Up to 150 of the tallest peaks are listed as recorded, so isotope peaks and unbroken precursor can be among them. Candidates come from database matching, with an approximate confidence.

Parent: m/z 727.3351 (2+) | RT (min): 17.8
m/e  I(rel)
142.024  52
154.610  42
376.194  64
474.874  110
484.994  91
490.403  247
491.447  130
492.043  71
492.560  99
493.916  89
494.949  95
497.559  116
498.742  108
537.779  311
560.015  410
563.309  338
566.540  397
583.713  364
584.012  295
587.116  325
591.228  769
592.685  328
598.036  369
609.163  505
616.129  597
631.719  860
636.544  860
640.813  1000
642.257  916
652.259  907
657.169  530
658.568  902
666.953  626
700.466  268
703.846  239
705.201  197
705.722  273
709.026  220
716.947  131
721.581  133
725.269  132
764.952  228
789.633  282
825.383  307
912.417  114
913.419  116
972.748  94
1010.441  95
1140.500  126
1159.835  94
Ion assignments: 376.19 (y3+ +NSR), 825.38 (y7+), 912.42 (y8+ +S), 1140.50 (y10+ +NN), 913.42 (y8+ M+1)
Candidate peptides:
#1 EALNNSFSSQNSR - 90%
Calculated mass: 1452.6593 Da | Precursor error: -2.5 ppm | Intensity explained: 5% | Bonds covered: 4 of 12 | Species: Spironucleus salmonicida | Residues whose order the peaks leave open: E1-L3, F7-Q10, N11-R13

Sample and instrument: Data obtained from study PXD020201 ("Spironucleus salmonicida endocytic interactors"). The sample was prepared from Spironucleus salmonicida. The study looks at the endocytic system of Giardia lamblia and related metamonads, including clathrin heavy chain (CHC) and light chain across lineages. For Spironucleus salmonicida, HA-tagged CHC interactors were identified by native (non-cross-linked) co-immunoprecipitation, with co-IPs from non-transgenic wild-type parasites as controls. Sample conditions: extract: native anti-HA co-immunoprecipitation eluate. The digestion used trypsin. Instrument for these spectra: Orbitrap Fusion Lumos.